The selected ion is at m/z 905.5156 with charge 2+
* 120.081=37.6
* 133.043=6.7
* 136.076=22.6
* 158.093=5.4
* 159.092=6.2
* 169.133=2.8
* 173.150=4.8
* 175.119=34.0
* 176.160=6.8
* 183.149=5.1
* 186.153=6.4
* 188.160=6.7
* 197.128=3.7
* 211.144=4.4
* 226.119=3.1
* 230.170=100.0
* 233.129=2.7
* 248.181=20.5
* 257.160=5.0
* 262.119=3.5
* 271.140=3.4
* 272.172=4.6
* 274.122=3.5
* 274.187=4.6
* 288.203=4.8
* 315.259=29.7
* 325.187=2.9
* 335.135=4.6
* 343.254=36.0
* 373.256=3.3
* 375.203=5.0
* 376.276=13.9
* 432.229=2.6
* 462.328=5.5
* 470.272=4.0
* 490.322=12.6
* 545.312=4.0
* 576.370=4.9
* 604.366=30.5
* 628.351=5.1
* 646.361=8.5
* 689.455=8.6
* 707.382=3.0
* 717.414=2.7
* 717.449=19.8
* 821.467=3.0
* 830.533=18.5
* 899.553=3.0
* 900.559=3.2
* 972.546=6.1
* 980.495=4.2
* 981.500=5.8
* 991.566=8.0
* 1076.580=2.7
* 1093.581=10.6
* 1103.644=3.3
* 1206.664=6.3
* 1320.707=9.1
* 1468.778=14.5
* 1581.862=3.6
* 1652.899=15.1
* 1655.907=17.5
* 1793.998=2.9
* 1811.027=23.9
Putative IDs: {"(+229.16)-LFNLLC(+57.02)LYGNVVR": "99%"}
Chemical formula: C81[13C]4H137N20[15N]O20S
Theoretical neutral mass: 1809.0174 Da
Matched intensity: 67%
Stretches of unproven order: C6-L7, Y8-N10
Assigned peaks:
* 120.081=37.6 immonium F
* 133.043=6.7 immonium C(cam)
* 136.076=22.6 immonium Y
* 158.093=5.4 y1-NH3
* 159.092=6.2 n/a
* 169.133=2.8 n/a
* 173.150=4.8 n/a
* 175.119=34.0 y1
* 176.160=6.8 n/a
* 183.149=5.1 n/a
* 186.153=6.4 n/a
* 188.160=6.7 n/a
* 197.128=3.7 n/a
* 211.144=4.4 n/a
* 226.119=3.1 n/a
* 230.170=100.0 cleaved tag
* 233.129=2.7 n/a
* 248.181=20.5 n/a
* 257.160=5.0 y2-NH3
* 262.119=3.5 int(FN)
* 271.140=3.4 int(GNV)
* 272.172=4.6 n/a
* 274.122=3.5 int(LC(+57.02))
* 274.187=4.6 y2
* 288.203=4.8 n/a
* 315.259=29.7 a1
* 325.187=2.9 n/a
* 335.135=4.6 int(YGN)
* 343.254=36.0 b1
* 373.256=3.3 y3
* 375.203=5.0 int(FNL)
* 376.276=13.9 n/a
* 432.229=2.6 n/a
* 462.328=5.5 a2
* 470.272=4.0 y4-NH3
* 490.322=12.6 b2
* 545.312=4.0 n/a
* 576.370=4.9 a3
* 604.366=30.5 b3
* 628.351=5.1 n/a
* 646.361=8.5 n/a
* 689.455=8.6 a4
* 707.382=3.0 y6
* 717.414=2.7 n/a
* 717.449=19.8 b4
* 821.467=3.0 n/a
* 830.533=18.5 b5
* 899.553=3.0 n/a
* 900.559=3.2 n/a
* 972.546=6.1 b6-H2O
* 980.495=4.2 y8
* 981.500=5.8 n/a
* 991.566=8.0 n/a
* 1076.580=2.7 n/a
* 1093.581=10.6 y9
* 1103.644=3.3 b7
* 1206.664=6.3 y10
* 1320.707=9.1 y11
* 1468.778=14.5 n/a
* 1581.862=3.6 n/a
* 1652.899=15.1 n/a
* 1655.907=17.5 n/a
* 1793.998=2.9 n/a
* 1811.027=23.9 n/a

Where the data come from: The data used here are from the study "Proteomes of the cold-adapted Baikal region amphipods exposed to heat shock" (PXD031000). The sample: organism: Eulimnogammarus cyaneus; material: whole body; mixed conditions: heat shock (24.6 °C, 24 h), control 6 °C before and after exposition, pooled reference. Protein digestion was performed with trypsin. For these measurements the instrument was Q Exactive. The software merged each recognised isotope cluster into one peak at charge 1.